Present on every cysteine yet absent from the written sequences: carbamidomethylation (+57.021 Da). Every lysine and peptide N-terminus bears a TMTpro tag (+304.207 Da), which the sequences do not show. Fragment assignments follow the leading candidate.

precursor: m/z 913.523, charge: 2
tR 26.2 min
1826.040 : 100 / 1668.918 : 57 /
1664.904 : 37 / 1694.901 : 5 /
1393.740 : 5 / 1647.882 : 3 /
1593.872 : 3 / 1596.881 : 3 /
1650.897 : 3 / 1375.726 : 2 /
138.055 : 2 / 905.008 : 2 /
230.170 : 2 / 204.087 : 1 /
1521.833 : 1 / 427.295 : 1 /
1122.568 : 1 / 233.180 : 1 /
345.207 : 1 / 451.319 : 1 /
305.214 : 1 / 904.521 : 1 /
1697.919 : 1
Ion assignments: no ion series assigned
Suggested sequence: no confident match
Neutral mass: 1825.031 Da

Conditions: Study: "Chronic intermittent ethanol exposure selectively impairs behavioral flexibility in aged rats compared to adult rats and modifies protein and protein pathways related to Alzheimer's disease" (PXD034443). In terms of species, the sample is from Rattus norvegicus. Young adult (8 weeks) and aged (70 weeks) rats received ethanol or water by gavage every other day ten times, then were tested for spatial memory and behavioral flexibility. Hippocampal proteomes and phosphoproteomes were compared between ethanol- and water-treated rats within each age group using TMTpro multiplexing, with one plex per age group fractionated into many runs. The sample: material: hippocampus; time: aged (70 weeks old at start); tmt mix: ethanol gavage and water gavage rats; fraction: 10. Peptides were generated by digestion with trypsin. The instrument used was Q Exactive HF.